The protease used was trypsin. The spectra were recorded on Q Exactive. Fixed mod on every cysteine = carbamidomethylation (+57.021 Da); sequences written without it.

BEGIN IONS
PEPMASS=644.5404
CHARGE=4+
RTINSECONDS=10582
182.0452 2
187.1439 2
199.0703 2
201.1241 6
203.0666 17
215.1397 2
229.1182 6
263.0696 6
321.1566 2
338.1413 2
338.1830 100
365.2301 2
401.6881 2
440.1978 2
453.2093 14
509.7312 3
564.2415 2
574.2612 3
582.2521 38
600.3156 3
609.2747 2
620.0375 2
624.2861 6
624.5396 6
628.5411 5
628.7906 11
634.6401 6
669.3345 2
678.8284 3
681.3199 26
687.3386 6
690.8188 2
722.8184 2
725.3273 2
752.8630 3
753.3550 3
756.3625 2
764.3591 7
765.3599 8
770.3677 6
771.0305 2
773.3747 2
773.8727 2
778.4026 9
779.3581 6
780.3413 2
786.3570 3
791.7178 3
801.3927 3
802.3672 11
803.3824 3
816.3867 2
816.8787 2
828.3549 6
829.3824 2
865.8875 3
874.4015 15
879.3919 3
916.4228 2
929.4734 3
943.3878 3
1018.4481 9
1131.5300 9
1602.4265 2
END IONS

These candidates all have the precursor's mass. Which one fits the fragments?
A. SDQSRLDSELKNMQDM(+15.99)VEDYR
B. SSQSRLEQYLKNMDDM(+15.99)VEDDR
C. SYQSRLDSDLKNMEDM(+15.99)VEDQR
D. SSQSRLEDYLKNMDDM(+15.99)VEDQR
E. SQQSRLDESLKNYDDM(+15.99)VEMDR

A, that is, SDQSRLDSELKNMQDM(+15.99)VEDYR.

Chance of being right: 99%
What each peak is: int. LD-CO = 201.1241, b2 = 203.0666, int. LD = 229.1182, int. DM(+15.99) = 263.0696, y2-NH3 = 321.1566, y2 = 338.1830, b7²⁺ = 401.6881, y3 = 453.2093, b9²⁺ = 509.7312, y4-H2O = 564.2415, b5 = 574.2612, y4 = 582.2521, p-CH4SO⁴⁺ = 628.5411, p-CH4SO⁴⁺ iso1 = 628.7906, b6-H2O = 669.3345, b12-NH3²⁺ = 678.8284, y5 = 681.3199, b6 = 687.3386, y11-CH4SO²⁺ = 690.8188, y11²⁺ = 722.8184, b13²⁺ = 752.8630, y6-CH4SO = 764.3591, y12²⁺ = 779.3581, b7 = 802.3672, b14²⁺ = 816.8787, y6 = 828.3549, b15-NH3²⁺ = 865.8875, b15²⁺ = 874.4015, y7-CH4SO = 879.3919, y7 = 943.3878, b9 = 1018.4481, b10 = 1131.5300